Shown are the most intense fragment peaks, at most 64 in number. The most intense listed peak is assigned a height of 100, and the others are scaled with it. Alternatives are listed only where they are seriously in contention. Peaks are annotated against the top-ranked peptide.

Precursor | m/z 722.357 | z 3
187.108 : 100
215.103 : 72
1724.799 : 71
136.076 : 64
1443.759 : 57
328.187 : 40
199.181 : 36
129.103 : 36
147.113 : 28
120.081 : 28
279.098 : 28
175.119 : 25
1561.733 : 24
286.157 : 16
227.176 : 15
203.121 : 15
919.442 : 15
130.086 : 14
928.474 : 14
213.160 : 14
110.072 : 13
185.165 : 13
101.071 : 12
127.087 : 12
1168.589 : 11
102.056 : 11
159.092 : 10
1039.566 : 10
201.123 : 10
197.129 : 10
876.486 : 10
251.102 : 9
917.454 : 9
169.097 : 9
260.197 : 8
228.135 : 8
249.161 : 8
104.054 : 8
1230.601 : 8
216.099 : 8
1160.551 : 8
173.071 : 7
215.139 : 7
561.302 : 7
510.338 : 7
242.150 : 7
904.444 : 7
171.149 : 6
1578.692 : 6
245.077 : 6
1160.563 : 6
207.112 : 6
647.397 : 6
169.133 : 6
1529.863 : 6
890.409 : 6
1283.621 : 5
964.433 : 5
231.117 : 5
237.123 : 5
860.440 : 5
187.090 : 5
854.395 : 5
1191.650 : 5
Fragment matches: y1 +K (147.11), y2 +L (260.20), y4 +HL (510.34), y5 +H (647.40), y8 +YTQ (1039.57), y10 +DE (1283.62), y12 +DY (1561.73), y13 +Y (1724.80), y14 2+ +I (919.44), b2 +DV (215.10), b3 +L (328.19), y1-H2O (129.10), y1-NH3 (130.09), y13-NH3 2+ (854.40), a2 (187.11), int. VL-CO (185.17), int. LI-CO (199.18), int. VL (213.16), int. LI (227.18), int. DE (245.08), int. YD-CO (251.10), int. YD (279.10), Q immonium (101.07), E immonium (102.06), H immonium (110.07), Y immonium (136.08)
Rank 1: DVLIYDYDEYTQHHLLK
Est. probability: 99%
Formula: C100H145N23O31
Bonds covered: 10 of 16
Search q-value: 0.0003
Source protein: DM10 domain-containing protein (Tb11.47.0006, Q387A9)
Organism: Trypanosoma brucei
Order not shown by the fragments: D1-V2, D6-Y7, D8-E9, Y10-Q12, H14-L15

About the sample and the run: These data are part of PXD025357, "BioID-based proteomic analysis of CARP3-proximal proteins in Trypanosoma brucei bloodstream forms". The origin of the sample is Trypanosoma brucei. Sample conditions: material: cells; time: bloodstream form. The peptides result from digestion with trypsin. Measurements were performed with Q Exactive as the instrument. The peak lists were processed by MaxQuant, which moves fragments of known charge to their 1+ m/z.